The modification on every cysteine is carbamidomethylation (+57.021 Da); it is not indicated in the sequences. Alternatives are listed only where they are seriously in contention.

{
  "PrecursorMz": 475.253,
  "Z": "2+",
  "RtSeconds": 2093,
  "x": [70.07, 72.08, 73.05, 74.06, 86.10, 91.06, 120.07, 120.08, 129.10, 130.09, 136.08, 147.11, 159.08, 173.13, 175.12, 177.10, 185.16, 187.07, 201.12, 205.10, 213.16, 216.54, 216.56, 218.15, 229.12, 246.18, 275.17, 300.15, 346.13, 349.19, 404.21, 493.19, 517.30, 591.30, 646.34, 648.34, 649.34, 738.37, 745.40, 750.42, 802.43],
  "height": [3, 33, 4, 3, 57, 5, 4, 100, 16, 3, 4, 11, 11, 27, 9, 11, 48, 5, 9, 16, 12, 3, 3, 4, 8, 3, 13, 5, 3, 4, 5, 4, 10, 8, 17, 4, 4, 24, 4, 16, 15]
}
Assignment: FGVEIEGAK (confidence 99%)
PTMs: none; Molecular formula: C43H68N10O14; Calculated monoisotopic mass: 948.4916 Da; Share of listed intensity explained: 65%; Cleavages seen: 8 of 8; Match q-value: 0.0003; Neutral mass: 948.491 Da; Order not fixed by the main ion series: none
Ions assigned:
72.08: immonium V
86.10: immonium L/I
120.08: immonium F
129.10: y1-H2O
130.09: y1-NH3
147.11: y1
159.08: EG-CO internal
177.10: a2
187.07: EG internal
201.12: y2-NH3
205.10: b2
218.15: y2
229.12: VE internal
275.17: y3
300.15: IEG internal
404.21: y4
517.30: y5
646.34: y6
745.40: y7
802.43: y8

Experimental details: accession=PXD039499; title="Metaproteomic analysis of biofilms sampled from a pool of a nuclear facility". Sample details: organism: biofilm bacterial community (Sphingomonas, Caulobacter, Acidovorax); material: biofilm scraped from pool wall; setting: storage pool for radioactive materials in a nuclear facility. Proteins were proteolysed with trypsin. The mass spectrometer was Q Exactive HF.